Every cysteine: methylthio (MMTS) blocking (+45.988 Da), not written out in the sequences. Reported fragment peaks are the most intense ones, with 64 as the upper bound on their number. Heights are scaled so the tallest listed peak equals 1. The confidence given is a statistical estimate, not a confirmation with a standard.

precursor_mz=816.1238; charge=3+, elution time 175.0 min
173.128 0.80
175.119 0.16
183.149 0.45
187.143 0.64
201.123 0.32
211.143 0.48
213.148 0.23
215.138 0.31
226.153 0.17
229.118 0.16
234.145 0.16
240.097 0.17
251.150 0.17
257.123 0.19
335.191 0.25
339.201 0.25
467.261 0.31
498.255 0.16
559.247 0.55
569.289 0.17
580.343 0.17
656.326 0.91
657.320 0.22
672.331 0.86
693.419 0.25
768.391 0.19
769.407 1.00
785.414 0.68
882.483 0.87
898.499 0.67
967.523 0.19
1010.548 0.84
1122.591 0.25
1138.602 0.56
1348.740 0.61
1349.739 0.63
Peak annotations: [(234.145, "y2"), (335.191, "y3"), (498.255, "y4"), (569.289, "y5"), (656.326, "y6"), (769.407, "y7"), (882.483, "y8"), (1010.548, "y9"), (1138.602, "y10"), (1348.740, "y12"), (201.123, "b2"), (967.523, "b9-H2O"), (173.128, "a2"), (183.149, "int LP-CO"), (211.143, "int LP"), (257.123, "int QQ"), (339.201, "int PIQ"), (467.261, "int PIQQ"), (559.247, "int PAFNE"), (580.343, "int PIQQL"), (672.331, "int PAFNEI"), (1349.739, "y12 isotope")]
Putative peptide: SLPAFNEIILPIQQLLSAYTSK (confidence 99%)
Mods: none; Precursor mass error: -1.0 ppm; Explained intensity: 72%; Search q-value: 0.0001; Protein match: Nucleolar complex protein 14 (NOP14, Q99207); Position in protein: 653-674; Species: Saccharomyces cerevisiae; Order taken from the database: S1-L2, P3-L10, P11-I12, S21-K22

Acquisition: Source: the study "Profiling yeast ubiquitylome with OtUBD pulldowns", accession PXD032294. The sample was obtained from Saccharomyces cerevisiae. Sample details: material: whole cell lysate, affinity pulldown eluate; medium: YPD; time: mid-exponential phase. The proteins had been digested by trypsin. Tandem mass spectra were obtained on Q Exactive.